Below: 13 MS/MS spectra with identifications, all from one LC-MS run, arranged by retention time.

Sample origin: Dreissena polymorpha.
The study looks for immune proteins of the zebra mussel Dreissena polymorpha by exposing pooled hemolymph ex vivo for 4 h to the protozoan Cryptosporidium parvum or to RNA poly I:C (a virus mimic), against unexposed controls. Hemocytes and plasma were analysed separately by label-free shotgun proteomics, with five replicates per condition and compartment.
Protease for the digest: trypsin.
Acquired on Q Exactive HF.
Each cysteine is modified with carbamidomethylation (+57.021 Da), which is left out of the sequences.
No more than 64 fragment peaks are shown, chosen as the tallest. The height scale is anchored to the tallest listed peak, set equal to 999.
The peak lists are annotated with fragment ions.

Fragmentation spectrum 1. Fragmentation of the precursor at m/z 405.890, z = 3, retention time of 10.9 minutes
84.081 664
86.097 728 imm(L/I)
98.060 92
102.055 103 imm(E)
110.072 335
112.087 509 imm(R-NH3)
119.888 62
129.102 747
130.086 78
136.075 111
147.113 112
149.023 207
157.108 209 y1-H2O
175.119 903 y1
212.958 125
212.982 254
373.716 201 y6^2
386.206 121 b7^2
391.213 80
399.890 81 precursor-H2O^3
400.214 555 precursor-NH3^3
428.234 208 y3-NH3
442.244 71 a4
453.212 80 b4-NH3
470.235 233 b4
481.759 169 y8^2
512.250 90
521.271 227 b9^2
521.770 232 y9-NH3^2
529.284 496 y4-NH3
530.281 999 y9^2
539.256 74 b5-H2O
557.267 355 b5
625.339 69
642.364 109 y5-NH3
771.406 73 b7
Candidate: RPSESLTNRR
Reliability: confident, 99%
Elemental formula: C48H86N20O17 | Matched intensity: 69% | Protein: Uncharacterized protein (DPMN_119745, A0A9D4JPN1) | Measured neutral mass: 1214.648 Da

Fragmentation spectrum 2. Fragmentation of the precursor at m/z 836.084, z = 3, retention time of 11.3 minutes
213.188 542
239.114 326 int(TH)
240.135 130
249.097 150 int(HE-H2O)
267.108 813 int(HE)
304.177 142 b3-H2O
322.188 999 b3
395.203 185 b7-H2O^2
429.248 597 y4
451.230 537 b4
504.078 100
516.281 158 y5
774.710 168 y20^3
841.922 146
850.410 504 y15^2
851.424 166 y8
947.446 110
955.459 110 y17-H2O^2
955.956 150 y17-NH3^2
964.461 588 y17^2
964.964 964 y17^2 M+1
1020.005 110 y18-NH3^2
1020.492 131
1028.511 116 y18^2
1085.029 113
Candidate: AIHEKPMPTHENNRPTHSPGQK
Reliability: fairly confident, 90%
Elemental formula: C106H168N36O33S | Matched intensity: 84% | Protein: Death-associated protein 1 (DPMN_184029, A0A9D4I457) | Measured neutral mass: 2505.230 Da

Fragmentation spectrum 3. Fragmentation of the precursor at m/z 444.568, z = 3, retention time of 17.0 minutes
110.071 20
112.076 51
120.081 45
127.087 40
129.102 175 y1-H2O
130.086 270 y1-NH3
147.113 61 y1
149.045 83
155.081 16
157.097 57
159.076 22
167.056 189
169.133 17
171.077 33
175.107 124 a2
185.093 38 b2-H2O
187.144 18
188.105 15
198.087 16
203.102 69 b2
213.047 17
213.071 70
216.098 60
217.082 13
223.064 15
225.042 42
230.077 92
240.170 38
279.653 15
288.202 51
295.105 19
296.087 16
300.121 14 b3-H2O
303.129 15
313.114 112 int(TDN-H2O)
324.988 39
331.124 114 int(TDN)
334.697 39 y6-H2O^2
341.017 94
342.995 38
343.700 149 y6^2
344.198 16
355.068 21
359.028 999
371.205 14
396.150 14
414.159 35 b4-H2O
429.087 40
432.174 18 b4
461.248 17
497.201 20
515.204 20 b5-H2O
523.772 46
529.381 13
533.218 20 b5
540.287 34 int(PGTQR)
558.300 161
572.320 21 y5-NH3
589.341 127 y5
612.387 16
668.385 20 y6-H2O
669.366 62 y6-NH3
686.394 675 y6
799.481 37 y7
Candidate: TTDNTLPGTQRK
Reliability: confident, 99%
Elemental formula: C54H94N18O21 | Matched intensity: 46% | Protein: F-actin cross-linking protein (DPMN_090261, A0A9D4KXE1) | Measured neutral mass: 1330.682 Da

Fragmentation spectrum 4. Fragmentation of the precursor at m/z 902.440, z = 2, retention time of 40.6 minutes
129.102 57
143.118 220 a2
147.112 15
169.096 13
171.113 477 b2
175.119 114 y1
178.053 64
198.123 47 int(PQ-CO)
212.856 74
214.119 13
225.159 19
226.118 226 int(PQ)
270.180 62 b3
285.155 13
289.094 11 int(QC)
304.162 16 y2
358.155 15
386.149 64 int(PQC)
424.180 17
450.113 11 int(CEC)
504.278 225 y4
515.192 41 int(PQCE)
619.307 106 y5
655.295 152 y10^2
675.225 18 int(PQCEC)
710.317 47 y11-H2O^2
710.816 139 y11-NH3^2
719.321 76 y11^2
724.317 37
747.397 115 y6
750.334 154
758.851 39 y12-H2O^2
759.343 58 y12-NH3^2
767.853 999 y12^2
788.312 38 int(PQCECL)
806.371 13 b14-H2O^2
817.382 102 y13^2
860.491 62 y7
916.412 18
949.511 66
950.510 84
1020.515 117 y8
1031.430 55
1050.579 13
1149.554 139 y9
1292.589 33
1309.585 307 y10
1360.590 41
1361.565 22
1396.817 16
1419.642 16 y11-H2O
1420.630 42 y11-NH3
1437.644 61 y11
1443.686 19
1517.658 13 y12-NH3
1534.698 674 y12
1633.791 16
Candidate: AVVPQCECLKDTVER
Reliability: confident, 99%
Elemental formula: C74H126N22O26S2 | Matched intensity: 85% | Protein: Phosphoglycerate mutase (DPMN_164016, A0A9D4ESX3) | Measured neutral mass: 1802.865 Da

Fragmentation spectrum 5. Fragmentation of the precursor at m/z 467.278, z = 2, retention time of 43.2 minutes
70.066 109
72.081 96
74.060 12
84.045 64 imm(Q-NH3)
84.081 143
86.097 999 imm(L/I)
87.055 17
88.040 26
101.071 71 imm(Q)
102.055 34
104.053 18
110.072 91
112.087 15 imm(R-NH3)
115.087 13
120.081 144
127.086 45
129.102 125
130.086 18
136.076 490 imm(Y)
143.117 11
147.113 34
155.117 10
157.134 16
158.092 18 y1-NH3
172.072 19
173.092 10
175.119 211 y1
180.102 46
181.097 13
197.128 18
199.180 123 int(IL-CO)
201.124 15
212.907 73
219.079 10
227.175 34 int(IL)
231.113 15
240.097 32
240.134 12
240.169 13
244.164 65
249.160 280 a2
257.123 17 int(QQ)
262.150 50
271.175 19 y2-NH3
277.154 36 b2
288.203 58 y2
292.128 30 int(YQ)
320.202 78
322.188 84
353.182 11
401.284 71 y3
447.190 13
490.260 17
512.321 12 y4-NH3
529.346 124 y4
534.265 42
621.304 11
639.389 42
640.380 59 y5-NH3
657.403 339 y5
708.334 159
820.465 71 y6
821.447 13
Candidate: LYQQILR
Reliability: confident, 99%
Elemental formula: C43H72N12O11 | Matched intensity: 63% | Measured neutral mass: 932.541 Da

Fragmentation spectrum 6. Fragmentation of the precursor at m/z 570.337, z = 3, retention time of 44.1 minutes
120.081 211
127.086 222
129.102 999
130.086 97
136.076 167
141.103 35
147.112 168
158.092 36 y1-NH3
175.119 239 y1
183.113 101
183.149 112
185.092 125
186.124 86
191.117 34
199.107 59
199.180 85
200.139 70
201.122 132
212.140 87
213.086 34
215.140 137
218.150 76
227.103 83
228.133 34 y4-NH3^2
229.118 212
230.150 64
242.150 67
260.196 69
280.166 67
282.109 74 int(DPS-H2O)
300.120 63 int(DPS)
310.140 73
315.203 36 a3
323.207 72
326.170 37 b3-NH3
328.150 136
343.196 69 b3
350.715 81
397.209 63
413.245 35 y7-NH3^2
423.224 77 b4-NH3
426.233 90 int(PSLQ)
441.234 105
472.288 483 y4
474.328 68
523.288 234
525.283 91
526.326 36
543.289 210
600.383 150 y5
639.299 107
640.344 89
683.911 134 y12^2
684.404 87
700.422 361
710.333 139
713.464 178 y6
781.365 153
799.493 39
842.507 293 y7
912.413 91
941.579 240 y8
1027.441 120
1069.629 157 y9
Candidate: KVDPSLQVEIKPSIR
Reliability: confident, 99%
Elemental formula: C76H133N21O23 | Matched intensity: 29% | Protein: DZF domain-containing protein (DPMN_110979, A0A9D4QNK2) | Measured neutral mass: 1707.989 Da

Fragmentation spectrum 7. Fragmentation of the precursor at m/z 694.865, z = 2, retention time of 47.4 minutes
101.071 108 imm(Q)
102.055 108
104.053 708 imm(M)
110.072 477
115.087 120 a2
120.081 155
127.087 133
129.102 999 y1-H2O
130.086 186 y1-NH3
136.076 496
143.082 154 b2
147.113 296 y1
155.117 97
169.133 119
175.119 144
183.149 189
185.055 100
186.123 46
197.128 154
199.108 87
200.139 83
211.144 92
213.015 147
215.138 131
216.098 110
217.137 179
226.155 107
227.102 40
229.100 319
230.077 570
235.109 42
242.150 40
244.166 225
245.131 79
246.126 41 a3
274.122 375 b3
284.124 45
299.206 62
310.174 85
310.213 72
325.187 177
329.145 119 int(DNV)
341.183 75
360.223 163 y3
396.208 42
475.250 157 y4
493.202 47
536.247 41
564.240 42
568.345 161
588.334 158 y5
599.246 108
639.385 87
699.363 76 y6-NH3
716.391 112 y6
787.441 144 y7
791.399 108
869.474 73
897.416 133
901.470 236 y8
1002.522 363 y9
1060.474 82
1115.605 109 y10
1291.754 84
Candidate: AAMLTNAQLDNVK
Reliability: confident, 99%
Elemental formula: C58H101N17O20S | Matched intensity: 44% | Protein: Leucine-rich repeat flightless-interacting protein 2 (DPMN_149538, A0A9D4FG58) | Measured neutral mass: 1387.715 Da

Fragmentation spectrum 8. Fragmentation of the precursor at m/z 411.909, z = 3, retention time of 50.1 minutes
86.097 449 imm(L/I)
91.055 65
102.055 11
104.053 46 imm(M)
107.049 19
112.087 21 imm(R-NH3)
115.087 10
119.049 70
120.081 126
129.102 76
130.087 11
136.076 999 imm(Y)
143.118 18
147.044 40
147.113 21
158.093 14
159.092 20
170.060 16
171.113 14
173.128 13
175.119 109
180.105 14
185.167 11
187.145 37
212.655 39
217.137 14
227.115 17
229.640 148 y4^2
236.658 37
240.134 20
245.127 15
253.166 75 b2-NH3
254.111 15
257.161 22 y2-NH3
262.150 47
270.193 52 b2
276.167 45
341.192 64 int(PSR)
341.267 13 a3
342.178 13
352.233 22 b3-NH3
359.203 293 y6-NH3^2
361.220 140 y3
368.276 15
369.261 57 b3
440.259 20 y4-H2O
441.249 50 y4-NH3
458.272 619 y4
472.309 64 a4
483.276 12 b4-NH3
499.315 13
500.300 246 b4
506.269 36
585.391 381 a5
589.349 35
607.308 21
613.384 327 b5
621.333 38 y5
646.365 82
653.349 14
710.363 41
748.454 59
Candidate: IRVMLYPSRV
Reliability: confident, 99%
Elemental formula: C56H96N16O13S | Matched intensity: 76% | Measured neutral mass: 1232.705 Da

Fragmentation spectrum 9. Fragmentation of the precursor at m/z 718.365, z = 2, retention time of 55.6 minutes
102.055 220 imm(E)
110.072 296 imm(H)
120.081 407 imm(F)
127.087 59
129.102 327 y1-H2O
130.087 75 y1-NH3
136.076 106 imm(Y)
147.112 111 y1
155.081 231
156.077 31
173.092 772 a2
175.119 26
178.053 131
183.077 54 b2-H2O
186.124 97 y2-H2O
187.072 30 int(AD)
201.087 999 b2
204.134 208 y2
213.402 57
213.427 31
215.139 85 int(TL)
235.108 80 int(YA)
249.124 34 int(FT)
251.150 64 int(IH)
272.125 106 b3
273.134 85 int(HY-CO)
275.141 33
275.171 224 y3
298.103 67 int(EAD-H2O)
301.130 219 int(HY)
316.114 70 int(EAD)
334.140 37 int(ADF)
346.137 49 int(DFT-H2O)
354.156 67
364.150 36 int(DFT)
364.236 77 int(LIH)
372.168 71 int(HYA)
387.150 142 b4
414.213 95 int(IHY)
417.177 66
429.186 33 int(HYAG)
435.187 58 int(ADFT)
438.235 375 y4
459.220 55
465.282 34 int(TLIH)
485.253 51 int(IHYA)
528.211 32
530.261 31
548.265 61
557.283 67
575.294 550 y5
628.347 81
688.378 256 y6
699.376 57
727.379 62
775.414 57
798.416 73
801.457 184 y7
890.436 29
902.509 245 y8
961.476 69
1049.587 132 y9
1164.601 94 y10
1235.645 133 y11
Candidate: AEADFTLIHYAGK
Reliability: confident, 99%
Elemental formula: C66H98N16O20 | Matched intensity: 84% | Protein: Myosin motor domain-containing protein (DPMN_026642, A0A9D4RDQ0) | Measured neutral mass: 1434.715 Da

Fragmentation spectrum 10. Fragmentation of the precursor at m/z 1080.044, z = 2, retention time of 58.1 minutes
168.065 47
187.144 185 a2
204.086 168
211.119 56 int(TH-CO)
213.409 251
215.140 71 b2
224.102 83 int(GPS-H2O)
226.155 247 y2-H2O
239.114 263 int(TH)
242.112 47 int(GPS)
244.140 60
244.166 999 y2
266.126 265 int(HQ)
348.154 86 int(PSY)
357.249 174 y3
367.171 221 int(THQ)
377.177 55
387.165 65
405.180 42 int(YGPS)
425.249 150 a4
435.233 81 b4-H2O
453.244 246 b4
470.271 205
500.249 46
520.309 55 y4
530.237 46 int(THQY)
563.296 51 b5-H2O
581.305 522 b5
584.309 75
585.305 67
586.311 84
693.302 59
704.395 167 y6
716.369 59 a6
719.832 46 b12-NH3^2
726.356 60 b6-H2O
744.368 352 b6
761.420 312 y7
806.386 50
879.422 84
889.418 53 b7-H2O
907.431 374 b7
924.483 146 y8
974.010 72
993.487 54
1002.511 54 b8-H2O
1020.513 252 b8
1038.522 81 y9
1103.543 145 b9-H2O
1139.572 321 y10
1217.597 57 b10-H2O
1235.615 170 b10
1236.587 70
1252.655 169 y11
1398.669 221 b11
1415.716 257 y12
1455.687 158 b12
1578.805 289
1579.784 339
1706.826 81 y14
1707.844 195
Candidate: TITHQYYITNYGPSYLPK
Reliability: confident, 99%
Elemental formula: C102H147N23O29 | Matched intensity: 76% | Protein: Integrin alpha third immunoglobulin-like domain-containing protein (DPMN_191444, A0A9D3Y2B4) | Measured neutral mass: 2158.073 Da

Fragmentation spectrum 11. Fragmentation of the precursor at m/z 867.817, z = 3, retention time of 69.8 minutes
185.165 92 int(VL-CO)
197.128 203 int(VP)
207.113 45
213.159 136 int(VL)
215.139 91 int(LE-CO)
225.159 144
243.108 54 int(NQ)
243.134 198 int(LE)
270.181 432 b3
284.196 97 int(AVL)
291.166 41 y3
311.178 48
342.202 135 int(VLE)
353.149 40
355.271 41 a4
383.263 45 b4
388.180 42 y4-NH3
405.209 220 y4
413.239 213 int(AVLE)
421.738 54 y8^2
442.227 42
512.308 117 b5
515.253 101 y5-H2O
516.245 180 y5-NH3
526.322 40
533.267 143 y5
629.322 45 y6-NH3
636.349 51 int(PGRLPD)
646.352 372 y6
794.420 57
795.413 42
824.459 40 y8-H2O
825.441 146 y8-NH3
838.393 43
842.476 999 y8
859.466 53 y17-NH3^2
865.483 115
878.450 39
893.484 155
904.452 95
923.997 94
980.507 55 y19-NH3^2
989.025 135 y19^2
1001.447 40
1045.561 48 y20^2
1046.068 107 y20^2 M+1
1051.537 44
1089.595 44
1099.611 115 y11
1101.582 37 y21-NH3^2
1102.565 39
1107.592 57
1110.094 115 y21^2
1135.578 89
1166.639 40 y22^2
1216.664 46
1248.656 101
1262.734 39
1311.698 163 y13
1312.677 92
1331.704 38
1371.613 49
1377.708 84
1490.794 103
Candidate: VAVLELNQPGRLPDTGVPVLQNGSK
Reliability: fairly confident, 90%
Elemental formula: C114H193N33O36 | Matched intensity: 73% | Protein: Coronin (DPMN_056137, A0A9D4CSN0) | Measured neutral mass: 2600.429 Da

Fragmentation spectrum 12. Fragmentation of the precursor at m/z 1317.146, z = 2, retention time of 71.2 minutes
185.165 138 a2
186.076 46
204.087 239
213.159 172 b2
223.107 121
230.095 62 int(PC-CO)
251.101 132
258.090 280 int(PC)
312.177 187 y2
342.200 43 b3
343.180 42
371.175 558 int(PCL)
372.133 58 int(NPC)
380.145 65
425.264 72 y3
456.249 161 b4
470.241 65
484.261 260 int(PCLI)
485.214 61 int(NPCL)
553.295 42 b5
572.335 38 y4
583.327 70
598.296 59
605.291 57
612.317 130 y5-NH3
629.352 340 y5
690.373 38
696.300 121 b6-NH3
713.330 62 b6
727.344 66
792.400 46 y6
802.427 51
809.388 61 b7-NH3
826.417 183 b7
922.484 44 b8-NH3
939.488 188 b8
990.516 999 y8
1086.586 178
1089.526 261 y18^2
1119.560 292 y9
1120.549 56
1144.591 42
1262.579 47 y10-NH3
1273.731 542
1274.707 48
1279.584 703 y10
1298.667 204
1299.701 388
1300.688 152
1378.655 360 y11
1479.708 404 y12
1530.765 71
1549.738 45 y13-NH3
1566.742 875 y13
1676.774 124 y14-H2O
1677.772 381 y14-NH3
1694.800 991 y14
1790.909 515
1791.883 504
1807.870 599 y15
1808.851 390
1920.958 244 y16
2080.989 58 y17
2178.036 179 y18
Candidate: VLENPCLIQSTVCEPTYGFIHR
Reliability: confident, 99%
Elemental formula: C116H181N31O35S2 | Matched intensity: 70% | Protein: Integrin beta (DPMN_058430, A0A9D4C1R3) | Measured neutral mass: 2632.277 Da

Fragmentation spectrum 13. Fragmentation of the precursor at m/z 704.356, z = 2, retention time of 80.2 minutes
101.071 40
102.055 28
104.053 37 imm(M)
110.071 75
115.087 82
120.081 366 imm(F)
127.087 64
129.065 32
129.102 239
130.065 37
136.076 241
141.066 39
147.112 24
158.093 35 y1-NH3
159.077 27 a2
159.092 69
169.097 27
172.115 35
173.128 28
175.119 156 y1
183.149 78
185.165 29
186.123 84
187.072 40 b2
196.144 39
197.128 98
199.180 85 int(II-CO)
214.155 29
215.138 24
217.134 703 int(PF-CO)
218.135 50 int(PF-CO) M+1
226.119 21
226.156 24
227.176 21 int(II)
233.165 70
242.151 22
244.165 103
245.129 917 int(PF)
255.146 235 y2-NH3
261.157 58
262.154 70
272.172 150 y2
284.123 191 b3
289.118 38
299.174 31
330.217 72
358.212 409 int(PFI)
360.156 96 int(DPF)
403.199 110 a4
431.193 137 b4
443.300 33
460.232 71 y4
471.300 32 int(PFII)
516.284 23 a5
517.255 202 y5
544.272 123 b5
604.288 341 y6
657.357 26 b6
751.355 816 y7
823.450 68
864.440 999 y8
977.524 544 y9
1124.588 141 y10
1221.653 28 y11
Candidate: ADPFIIFSGGMPR
Reliability: confident, 99%
Elemental formula: C65H98N16O17S | Matched intensity: 78% | Protein: Lethal giant larvae homologue 2 domain-containing protein (DPMN_035225, A0A9D4RMQ0) | Measured neutral mass: 1406.697 Da